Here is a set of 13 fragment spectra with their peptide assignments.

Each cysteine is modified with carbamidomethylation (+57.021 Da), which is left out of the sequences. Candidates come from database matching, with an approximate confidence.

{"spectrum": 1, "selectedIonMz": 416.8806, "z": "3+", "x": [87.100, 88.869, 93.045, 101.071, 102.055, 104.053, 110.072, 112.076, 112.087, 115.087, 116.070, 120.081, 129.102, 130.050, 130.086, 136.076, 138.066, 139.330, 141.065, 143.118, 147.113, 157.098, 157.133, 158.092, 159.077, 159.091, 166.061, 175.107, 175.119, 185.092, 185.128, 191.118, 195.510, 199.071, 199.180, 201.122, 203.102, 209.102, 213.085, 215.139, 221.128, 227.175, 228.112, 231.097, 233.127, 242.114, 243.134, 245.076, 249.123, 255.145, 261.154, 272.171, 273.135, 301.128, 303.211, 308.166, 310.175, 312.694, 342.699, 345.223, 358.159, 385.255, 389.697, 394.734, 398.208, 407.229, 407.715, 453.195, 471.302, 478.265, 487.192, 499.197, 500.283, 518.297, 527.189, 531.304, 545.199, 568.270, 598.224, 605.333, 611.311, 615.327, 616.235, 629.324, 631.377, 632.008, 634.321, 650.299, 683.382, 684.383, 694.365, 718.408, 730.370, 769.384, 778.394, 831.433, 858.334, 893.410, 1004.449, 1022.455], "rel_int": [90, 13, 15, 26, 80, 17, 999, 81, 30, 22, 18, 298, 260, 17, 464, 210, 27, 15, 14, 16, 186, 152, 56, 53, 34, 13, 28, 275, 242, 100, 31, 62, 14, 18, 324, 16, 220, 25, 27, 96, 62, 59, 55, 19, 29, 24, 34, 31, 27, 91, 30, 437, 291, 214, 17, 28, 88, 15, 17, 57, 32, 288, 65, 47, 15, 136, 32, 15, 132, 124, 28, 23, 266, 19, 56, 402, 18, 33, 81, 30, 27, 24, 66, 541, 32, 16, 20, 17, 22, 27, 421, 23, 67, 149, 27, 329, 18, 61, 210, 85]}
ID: IIEDYHAPYK, confident, 99%
Fragment matches: y1 (147.113), y2 (310.175), y3 (407.229), y4 (478.265), y5 (615.327), y5++ (308.166), y6 (778.394), y6++ (389.697), y7 (893.410), y8 (1022.455), y9++ (568.270), b2 (227.175), y1-H2O (129.102), y1-NH3 (130.086), y8-H2O (1004.449), a2 (199.180), IED internal (358.159), DYHA internal (487.192), EDYH internal (545.199), imm. E (102.055), imm. H (110.072), imm. Y (136.076)

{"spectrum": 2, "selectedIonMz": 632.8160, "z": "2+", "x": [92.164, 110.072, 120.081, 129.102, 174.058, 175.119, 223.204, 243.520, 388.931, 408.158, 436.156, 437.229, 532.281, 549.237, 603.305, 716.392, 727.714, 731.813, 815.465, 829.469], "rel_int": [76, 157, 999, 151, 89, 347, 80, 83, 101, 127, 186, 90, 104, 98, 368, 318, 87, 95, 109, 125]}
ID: [Acetyl]-MDFLLAEIDR, confident, 99%
Fragment matches: y1 (175.119), y4 (532.281), y5 (603.305), y6 (716.392), y7 (829.469), b1 (174.058), b3 (436.156), b4 (549.237), a3 (408.158), imm. F (120.081)

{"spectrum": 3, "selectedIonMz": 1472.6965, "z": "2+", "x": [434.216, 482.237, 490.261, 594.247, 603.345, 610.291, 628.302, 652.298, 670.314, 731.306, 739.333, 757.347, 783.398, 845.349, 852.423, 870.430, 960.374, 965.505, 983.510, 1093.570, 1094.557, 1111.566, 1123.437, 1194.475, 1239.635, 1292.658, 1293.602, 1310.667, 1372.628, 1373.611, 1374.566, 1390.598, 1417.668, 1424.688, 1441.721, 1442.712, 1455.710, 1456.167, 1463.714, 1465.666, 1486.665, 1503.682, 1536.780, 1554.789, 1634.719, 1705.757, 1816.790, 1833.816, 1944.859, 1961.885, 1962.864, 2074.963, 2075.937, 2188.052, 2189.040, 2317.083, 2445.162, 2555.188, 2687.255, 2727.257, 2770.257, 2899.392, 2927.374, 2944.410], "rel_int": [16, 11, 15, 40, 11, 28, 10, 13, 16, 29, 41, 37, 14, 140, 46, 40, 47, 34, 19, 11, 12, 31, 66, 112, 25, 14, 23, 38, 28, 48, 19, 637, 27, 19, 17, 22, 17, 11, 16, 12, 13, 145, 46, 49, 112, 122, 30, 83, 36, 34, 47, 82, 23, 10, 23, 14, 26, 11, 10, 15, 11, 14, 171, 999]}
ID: TVGGGQGAEILQQAMLPVAYDNHCMQR, confident, 99%
Fragment matches: y3 (434.216), y4 (594.247), y5 (731.306), y6 (845.349), y7 (960.374), y8 (1123.437), y9 (1194.475), y11 (1390.598), y12 (1503.682), y13 (1634.719), y14 (1705.757), y15 (1833.816), y16 (1961.885), y17 (2074.963), y18 (2188.052), y19 (2317.083), y21 (2445.162), y24 (2687.255), y25++ (1372.628), b8 (628.302), b9 (757.347), b10 (870.430), b11 (983.510), b12 (1111.566), b13 (1239.635), b14 (1310.667), b16 (1554.789), b26 (2770.257), y12-NH3 (1486.665), y15-NH3 (1816.790), y16-NH3 (1944.859), y22-H2O (2555.188), y25-NH3 (2727.257), b6-H2O (482.237), b8-H2O (610.291), b9-H2O (739.333), b10-H2O (852.423), b11-H2O (965.505), b12-H2O (1093.570), b14-H2O (1292.658), b15-NH3 (1424.688), b16-H2O (1536.780), y18 M+1 (2189.040)

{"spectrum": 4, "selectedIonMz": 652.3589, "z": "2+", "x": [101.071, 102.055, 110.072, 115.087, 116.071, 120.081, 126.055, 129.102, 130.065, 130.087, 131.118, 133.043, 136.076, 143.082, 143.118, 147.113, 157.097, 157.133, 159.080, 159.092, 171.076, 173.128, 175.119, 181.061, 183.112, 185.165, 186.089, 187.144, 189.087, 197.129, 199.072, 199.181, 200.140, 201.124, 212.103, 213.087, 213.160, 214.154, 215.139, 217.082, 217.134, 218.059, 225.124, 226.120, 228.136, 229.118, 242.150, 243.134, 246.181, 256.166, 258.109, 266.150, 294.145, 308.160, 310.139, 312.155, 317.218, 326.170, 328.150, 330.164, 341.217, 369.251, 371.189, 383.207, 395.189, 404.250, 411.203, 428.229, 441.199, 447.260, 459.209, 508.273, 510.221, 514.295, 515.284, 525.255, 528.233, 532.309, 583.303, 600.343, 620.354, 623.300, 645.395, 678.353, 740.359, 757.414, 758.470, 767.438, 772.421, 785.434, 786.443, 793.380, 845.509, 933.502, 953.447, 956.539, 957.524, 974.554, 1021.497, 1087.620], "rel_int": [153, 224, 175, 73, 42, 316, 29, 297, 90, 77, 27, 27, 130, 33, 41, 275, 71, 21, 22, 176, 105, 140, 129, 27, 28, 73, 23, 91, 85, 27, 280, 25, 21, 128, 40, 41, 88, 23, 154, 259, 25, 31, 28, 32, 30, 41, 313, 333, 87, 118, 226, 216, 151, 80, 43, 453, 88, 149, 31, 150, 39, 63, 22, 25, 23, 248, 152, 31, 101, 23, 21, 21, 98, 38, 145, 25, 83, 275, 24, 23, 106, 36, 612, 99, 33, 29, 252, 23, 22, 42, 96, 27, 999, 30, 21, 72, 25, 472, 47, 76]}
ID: ESLESLLQSAVK, confident, 99%
Fragment matches: y1 (147.113), y2 (246.181), y3 (317.218), y4 (404.250), y5 (532.309), y6 (645.395), y7 (758.470), y8 (845.509), y9 (974.554), b2 (217.082), b3 (330.164), b4 (459.209), y1-H2O (129.102), y1-NH3 (130.087), y5-H2O (514.295), y5-NH3 (515.284), y9-H2O (956.539), y9-NH3 (957.524), b2-H2O (199.072), b3-H2O (312.155), b4-H2O (441.199), b5-H2O (528.233), a1 (102.055), a2 (189.087), SL-CO internal (173.128), SL-H2O internal (183.112), SL internal (201.124), LQ-CO internal (214.154), LE-CO internal (215.139), LE-H2O internal (225.124), LQ internal (242.150), LE internal (243.134), imm. Q (101.071)

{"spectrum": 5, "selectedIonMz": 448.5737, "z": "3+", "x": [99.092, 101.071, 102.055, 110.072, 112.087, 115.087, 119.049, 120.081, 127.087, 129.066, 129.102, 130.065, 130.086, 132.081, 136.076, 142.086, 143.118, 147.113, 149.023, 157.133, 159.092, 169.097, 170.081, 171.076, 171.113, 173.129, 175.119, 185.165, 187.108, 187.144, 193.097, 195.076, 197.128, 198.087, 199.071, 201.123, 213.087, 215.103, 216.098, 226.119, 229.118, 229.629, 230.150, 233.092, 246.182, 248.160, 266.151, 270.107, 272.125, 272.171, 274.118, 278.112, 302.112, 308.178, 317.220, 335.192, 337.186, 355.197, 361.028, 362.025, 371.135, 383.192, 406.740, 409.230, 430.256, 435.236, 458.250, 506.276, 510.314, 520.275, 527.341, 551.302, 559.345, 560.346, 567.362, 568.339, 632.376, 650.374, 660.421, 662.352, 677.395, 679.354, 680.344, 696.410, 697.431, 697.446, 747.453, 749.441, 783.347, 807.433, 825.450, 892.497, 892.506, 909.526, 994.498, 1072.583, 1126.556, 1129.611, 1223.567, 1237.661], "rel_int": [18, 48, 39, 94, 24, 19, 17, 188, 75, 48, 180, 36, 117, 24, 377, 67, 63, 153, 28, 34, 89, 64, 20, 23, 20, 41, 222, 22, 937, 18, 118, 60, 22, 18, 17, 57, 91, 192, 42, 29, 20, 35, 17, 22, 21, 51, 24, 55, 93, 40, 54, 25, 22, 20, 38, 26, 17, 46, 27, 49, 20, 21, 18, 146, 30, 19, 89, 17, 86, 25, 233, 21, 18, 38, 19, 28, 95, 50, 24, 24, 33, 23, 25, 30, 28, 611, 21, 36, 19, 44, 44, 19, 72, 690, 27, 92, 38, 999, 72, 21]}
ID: DVGYPDGIPVRR, confident, 99%
Fragment matches: y1 (175.119), y4 (527.341), y6 (697.446), y7++ (406.740), y8 (909.526), y9 (1072.583), y10 (1129.611), b2 (215.103), b3 (272.125), y4-NH3 (510.314), y8-NH3 (892.497), a2 (187.108), GI-CO internal (143.118), GI internal (171.113), PV internal (197.128), PD internal (213.087), PDG internal (270.107), PDGI internal (383.192), imm. R-NH3 (112.087), imm. Y (136.076)

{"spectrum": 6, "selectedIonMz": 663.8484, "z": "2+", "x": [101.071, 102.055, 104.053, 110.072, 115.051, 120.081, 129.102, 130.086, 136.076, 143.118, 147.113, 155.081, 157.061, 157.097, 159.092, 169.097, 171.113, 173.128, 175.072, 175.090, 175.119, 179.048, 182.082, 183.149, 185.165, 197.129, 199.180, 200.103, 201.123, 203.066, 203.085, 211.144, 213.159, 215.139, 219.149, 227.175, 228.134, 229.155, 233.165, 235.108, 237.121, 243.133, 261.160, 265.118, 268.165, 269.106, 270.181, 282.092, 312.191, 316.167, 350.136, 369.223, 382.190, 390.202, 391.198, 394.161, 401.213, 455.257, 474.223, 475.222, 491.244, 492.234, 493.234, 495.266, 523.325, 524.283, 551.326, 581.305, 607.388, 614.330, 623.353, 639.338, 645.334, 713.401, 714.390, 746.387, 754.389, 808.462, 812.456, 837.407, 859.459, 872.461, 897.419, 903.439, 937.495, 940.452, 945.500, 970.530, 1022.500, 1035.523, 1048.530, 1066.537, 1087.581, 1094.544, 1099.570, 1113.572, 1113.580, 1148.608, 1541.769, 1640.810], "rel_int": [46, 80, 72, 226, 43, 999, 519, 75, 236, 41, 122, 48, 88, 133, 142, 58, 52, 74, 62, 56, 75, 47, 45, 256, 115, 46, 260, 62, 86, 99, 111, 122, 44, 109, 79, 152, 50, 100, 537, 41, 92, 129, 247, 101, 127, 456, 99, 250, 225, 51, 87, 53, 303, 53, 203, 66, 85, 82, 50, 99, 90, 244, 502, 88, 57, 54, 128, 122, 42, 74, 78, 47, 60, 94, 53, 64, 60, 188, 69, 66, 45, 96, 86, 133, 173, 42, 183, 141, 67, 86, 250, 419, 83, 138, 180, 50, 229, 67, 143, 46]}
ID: FLEEGIDFTKK, confident, 98%
Fragment matches: y1 (147.113), y4 (523.325), y7 (808.462), y8 (937.495), y9 (1066.537), b2 (261.160), b3 (390.202), y1-H2O (129.102), y1-NH3 (130.086), y9-H2O (1048.530), y10-H2O++ (581.305), a2 (233.165), imm. E (102.055), imm. F (120.081)

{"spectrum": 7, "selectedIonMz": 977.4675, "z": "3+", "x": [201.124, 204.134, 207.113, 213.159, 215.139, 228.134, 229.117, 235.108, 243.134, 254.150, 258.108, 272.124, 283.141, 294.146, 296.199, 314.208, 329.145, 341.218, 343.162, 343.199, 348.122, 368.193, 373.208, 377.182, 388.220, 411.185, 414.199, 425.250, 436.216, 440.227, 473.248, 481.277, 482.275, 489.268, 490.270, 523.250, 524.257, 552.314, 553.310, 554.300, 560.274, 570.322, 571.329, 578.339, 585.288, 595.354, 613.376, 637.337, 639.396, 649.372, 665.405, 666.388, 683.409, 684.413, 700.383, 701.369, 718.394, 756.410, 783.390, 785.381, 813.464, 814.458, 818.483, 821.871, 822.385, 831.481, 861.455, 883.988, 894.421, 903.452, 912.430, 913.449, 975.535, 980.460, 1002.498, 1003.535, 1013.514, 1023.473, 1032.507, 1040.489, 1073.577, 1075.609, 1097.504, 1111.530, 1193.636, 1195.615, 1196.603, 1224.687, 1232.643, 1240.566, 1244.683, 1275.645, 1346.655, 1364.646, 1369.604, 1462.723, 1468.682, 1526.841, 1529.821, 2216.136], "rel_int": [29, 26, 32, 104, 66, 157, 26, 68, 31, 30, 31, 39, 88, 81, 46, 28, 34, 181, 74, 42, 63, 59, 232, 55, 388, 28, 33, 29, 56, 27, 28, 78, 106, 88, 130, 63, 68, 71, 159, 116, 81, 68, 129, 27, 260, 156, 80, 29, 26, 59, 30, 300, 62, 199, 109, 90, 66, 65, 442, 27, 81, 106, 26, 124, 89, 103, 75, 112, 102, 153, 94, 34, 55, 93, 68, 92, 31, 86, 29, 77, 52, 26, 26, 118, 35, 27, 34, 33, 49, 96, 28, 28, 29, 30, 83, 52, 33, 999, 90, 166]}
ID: LVTMDPVFETTEVVEEAQEPTPDPEK, confident, 99%
Fragment matches: y3 (373.208), y5 (585.288), y7 (783.390), y8 (912.430), y9 (1040.489), y10 (1111.530), y11 (1240.566), y12 (1369.604), y13 (1468.682), b2 (213.159), b3 (314.208), b5 (560.274), b8 (903.452), b9 (1032.507), b13 (1462.723), y8-H2O (894.421), y9-NH3 (1023.473), b3-H2O (296.199), EAQ internal (329.145), TMD internal (348.122), PTPD internal (411.185)

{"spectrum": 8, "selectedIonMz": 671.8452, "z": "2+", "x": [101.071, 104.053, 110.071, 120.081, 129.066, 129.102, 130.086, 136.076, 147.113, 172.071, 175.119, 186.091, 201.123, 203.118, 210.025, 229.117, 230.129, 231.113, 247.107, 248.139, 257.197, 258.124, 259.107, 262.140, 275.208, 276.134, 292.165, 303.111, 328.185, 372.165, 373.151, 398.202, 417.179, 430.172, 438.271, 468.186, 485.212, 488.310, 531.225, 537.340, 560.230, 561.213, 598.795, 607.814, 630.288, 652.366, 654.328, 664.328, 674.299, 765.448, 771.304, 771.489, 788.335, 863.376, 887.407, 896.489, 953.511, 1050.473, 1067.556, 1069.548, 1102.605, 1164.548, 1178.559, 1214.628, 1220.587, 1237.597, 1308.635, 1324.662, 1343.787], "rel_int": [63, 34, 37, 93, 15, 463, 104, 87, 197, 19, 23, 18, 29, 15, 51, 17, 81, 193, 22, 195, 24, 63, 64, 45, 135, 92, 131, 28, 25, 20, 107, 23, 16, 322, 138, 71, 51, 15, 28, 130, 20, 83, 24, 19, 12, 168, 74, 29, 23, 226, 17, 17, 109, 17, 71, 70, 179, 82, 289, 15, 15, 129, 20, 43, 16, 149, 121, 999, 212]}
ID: QFNGMIDVYKK, confident, 99%
Fragment matches: y1 (147.113), y2 (275.208), y3 (438.271), y4 (537.340), y5 (652.366), y6 (765.448), y7 (896.489), y8 (953.511), y9 (1067.556), y10 (1214.628), y10++ (607.814), b2 (276.134), b10++ (598.795), y1-H2O (129.102), y1-NH3 (130.086), y2-H2O (257.197), b2-H2O (258.124), b2-NH3 (259.107), b3-H2O (372.165), b3-NH3 (373.151), b4-NH3 (430.172), b5-H2O (560.230), b5-NH3 (561.213), b6-NH3 (674.299), b7-H2O (788.335), b8-H2O (887.407), b9-H2O (1050.473), b10-H2O (1178.559), a1 (101.071), a2 (248.139), NG internal (172.071), ID-CO internal (201.123), ID internal (229.117), YK internal (292.165), NGM internal (303.111), IDV internal (328.185), GMID internal (417.179), imm. M (104.053), imm. F (120.081), imm. Y (136.076)

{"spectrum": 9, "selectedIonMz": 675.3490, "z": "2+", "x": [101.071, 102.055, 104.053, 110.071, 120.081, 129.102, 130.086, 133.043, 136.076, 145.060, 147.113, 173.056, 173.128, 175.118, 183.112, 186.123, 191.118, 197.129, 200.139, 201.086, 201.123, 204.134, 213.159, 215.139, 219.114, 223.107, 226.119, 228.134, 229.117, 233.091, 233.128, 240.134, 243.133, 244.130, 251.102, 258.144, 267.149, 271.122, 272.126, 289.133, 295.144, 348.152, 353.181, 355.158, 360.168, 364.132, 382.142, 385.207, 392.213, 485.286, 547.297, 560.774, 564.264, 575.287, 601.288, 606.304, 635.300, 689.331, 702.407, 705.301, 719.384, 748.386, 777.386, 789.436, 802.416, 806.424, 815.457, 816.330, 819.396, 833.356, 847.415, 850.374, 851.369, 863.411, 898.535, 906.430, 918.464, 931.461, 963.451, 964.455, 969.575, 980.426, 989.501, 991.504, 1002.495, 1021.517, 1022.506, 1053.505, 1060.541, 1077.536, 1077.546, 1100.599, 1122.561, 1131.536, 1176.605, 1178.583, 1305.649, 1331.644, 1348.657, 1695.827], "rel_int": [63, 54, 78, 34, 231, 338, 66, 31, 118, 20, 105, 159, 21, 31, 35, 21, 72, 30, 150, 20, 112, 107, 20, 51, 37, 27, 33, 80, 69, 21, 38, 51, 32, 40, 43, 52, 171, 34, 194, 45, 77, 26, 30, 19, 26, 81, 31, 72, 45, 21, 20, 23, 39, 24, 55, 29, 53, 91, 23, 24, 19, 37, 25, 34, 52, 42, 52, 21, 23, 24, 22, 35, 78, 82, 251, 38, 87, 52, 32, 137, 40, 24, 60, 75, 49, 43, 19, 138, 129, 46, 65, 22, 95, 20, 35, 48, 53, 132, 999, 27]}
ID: NLTSQSLTEATGK, fairly confident, 90%
Fragment matches: y1 (147.113), y2 (204.134), y6 (606.304), y7 (719.384), y8 (806.424), y10 (1021.517), y11 (1122.561), b2 (228.134), y1-H2O (129.102), y1-NH3 (130.086), y2-H2O (186.123), y6-NH3++ (295.144), a2 (200.139), imm. Q (101.071), imm. E (102.055)

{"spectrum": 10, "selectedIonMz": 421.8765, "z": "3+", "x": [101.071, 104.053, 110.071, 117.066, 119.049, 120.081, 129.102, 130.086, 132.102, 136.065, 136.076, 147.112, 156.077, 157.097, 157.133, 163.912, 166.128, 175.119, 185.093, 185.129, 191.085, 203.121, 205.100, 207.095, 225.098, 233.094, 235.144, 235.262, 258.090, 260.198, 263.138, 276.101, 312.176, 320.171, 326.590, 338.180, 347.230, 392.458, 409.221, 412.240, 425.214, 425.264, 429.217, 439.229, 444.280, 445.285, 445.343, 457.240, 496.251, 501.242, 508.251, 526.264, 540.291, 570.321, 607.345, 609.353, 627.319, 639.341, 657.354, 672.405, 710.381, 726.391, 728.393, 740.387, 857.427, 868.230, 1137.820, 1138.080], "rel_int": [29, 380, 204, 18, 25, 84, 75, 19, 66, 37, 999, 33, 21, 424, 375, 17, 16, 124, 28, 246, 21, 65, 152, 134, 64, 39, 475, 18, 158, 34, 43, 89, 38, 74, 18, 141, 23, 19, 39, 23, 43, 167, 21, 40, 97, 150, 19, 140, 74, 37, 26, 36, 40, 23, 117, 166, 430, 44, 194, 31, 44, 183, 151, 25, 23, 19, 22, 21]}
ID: YVGSMVSDLHR, confident, 99%
Fragment matches: y1 (175.119), y2 (312.176), y3 (425.264), y4 (540.291), y5 (627.319), y6 (726.391), y7 (857.427), y7++ (429.217), y9++ (501.242), b2 (263.138), a2 (235.144), VG-CO internal (129.102), VG internal (157.097), GSM-H2O internal (258.090), GSM internal (276.101), imm. M (104.053), imm. H (110.071), imm. Y (136.076)

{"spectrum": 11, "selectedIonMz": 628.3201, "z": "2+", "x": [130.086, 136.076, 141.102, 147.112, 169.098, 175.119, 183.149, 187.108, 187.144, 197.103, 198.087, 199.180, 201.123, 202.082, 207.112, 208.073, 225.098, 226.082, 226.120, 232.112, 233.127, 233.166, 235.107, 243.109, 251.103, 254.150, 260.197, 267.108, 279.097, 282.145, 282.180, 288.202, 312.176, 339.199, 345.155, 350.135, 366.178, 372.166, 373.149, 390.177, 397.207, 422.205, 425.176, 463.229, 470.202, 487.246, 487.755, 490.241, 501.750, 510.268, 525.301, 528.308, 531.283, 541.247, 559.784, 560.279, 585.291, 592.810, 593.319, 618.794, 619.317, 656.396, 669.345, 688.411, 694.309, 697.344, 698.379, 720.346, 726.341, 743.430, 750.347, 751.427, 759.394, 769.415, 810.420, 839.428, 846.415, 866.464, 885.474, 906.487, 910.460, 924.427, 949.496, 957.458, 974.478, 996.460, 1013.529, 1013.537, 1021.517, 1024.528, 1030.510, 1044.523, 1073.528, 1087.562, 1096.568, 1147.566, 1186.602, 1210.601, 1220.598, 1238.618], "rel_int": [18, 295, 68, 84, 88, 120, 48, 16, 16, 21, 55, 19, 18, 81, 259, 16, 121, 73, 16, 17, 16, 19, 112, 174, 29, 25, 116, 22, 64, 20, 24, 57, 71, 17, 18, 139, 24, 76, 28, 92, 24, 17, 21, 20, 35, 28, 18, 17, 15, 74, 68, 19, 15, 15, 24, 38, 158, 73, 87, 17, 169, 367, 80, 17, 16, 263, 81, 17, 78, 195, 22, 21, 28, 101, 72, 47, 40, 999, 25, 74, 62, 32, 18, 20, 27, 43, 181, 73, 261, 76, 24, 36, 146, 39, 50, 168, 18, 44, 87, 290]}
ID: QNFPAICIHR, confident, 99%
Fragment matches: y1 (175.119), y2 (312.176), y4 (585.291), y5 (698.379), y6 (769.415), y7 (866.464), y8 (1013.537), b2 (243.109), b3 (390.177), b2-H2O (225.098), b2-NH3 (226.082), b3-H2O (372.166), b3-NH3 (373.149), b4-NH3 (470.202), b5-NH3 (541.247), p-H2O++ (619.317), PAI internal (282.180)

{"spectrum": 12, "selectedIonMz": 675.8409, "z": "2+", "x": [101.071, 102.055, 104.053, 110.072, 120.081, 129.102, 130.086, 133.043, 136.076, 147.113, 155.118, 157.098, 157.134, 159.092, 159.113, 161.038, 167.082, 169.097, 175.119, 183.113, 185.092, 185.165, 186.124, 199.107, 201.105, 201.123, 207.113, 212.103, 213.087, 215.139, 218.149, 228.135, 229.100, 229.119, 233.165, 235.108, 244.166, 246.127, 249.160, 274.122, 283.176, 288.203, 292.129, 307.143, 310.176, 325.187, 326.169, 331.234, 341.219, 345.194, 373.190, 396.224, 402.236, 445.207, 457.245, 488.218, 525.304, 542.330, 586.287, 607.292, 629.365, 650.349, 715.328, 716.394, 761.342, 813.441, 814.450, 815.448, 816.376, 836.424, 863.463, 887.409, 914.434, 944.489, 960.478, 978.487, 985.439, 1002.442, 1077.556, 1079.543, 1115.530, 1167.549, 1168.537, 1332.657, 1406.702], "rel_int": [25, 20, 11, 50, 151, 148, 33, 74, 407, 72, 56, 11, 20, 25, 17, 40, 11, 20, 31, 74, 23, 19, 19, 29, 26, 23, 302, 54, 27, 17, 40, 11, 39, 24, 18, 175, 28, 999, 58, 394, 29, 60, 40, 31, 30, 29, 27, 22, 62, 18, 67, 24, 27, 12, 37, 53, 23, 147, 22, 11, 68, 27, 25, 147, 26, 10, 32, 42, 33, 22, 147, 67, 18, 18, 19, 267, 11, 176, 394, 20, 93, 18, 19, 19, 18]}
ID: CIVDFSSPNIAK, confident, 99%
Fragment matches: y1 (147.113), y2 (218.149), y3 (331.234), y5 (542.330), y6 (629.365), y7 (716.394), y8 (863.463), y9 (978.487), y10 (1077.556), b2 (274.122), b3 (373.190), b4 (488.218), y1-H2O (129.102), y1-NH3 (130.086), y2-NH3 (201.123), y5-NH3 (525.304), y9-H2O (960.478), b9-H2O (1002.442), b10-H2O (1115.530), a1 (133.043), a2 (246.127), a3 (345.194), SP-CO internal (157.098), SP-H2O internal (167.082), SP internal (185.092), FS-CO internal (207.113), PN internal (212.103), NI internal (228.135), FS internal (235.108), PNI internal (325.187), PNIA internal (396.224), imm. F (120.081)

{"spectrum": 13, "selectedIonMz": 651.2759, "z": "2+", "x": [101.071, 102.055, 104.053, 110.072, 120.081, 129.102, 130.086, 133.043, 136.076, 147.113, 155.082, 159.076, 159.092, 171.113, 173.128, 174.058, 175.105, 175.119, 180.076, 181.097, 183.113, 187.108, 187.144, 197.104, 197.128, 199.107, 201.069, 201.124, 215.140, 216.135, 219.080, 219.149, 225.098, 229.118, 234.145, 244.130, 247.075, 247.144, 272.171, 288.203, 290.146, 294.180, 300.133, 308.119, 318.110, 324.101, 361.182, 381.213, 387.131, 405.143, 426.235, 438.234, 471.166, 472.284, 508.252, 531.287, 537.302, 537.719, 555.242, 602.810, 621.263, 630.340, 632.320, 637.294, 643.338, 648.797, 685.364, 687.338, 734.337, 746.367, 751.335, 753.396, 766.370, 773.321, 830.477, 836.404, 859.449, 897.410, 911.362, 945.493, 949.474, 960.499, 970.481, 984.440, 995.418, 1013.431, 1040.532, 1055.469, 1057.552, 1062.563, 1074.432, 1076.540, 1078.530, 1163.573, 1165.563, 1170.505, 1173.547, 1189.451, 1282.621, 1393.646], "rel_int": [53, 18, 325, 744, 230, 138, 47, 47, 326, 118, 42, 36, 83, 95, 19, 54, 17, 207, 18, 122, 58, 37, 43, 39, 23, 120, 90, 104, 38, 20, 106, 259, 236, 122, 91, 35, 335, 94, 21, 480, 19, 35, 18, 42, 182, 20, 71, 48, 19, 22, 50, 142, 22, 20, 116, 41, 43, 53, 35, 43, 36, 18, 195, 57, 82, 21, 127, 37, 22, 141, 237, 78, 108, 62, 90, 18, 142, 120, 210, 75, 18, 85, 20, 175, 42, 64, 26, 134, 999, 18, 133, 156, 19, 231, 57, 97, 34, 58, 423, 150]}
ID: MDASMDNVGFSK, confident, 99%
Fragment matches: y1 (147.113), y2 (234.145), y3 (381.213), y4 (438.234), y5 (537.302), y7 (766.370), y8 (897.410), y9 (984.440), y10 (1055.469), y11 (1170.505), b2 (247.075), b3 (318.110), b4 (405.143), y1-H2O (129.102), y1-NH3 (130.086), y2-H2O (216.135), b4-H2O (387.131), a2 (219.080), imm. M (104.053), imm. F (120.081)

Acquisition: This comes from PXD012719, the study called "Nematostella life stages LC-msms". The sample originates from Nematostella vectensis. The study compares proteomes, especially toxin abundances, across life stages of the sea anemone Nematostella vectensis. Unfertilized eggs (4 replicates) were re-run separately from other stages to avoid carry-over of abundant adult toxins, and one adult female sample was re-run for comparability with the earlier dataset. The peptides come from proteins digested with trypsin. What were the spectra measured on? Q Exactive. Peaks come from MaxQuant's processed lists, in which most multiply charged fragments are given as 1+.